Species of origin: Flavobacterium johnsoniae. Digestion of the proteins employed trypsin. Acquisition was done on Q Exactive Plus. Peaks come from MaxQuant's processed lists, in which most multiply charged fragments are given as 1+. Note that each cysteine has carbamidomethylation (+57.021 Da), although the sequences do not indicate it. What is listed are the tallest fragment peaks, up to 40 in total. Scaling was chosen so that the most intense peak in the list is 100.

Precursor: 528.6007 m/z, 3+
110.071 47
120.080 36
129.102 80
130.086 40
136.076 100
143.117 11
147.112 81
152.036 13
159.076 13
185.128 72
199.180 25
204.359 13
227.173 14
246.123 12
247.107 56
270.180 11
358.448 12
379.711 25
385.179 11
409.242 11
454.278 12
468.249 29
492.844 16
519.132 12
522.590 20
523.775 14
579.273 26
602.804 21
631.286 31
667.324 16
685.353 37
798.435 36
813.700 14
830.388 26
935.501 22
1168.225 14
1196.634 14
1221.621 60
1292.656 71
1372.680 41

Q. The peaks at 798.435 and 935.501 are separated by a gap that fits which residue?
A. It works out to 137.066, which fits histidine (H) (residue mass 137.059).

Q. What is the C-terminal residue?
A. Lysine, i.e. K.

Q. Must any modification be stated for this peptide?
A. No, none to report.

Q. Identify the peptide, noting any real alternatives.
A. QYASAQHIFEYVK [very high]

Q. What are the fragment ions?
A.
136.076  immonium Y
147.112  y1
129.102  y1-H2O
1292.656  y11
1221.621  y10
110.071  immonium H
130.086  y1-NH3
685.353  y5
798.435  y6
120.080  immonium F
631.286  b6-H2O
468.249  y7^2
579.273  b10-H2O^2
935.501  y7
602.804  y10-NH3^2
522.590  prec-H2O^3
159.076  int. AS
409.242  y3

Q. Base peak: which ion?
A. m/z 136.076: immonium Y, the immonium ion of tyrosine.